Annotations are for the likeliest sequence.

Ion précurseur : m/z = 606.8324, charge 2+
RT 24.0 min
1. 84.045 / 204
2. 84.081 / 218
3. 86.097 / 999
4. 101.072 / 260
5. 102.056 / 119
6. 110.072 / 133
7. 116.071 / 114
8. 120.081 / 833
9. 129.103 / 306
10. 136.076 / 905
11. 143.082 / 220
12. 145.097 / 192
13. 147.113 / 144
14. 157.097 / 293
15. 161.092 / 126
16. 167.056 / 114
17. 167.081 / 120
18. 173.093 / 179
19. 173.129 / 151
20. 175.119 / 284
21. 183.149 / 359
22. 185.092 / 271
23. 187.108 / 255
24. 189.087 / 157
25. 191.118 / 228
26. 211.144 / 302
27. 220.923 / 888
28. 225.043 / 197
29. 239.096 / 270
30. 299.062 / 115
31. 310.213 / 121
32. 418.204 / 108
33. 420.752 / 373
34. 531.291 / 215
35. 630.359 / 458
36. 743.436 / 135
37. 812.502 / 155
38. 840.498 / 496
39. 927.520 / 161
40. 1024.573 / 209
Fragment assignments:
immonium L/I 86.097
y8 840.498
y6 630.359
y8^2 420.752
y1 175.119
y5 531.291
y10 1024.573
y9 927.520
b2 189.087
y7 743.436
a2 161.092
internal PIV 310.213
y4 418.204
First choice: STPSPIVLS[+27.9949]AGR [strong, 85%]
Modified residues: formylation on S9 | Calculated monoisotopic mass: 1211.6510 Da | Precursor error: -0.6 ppm | Matched intensity: 34% | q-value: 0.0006 | Stretches of unproven order: S1-T2, S9-G11

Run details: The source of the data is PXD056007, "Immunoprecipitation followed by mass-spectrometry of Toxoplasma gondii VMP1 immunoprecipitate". The sample was taken from Toxoplasma gondii RH. Recorded for this sample: strain: RH TIR1; material: tachyzoites grown in human foreskin fibroblasts; genotype: parental (RHTIR1); treatment: no auxin (IAA); time: 48 h post-infection; extract: anti-HA immunoprecipitate. Digest: trypsin. Spectra from Q Exactive HF, fragmentation method HCD.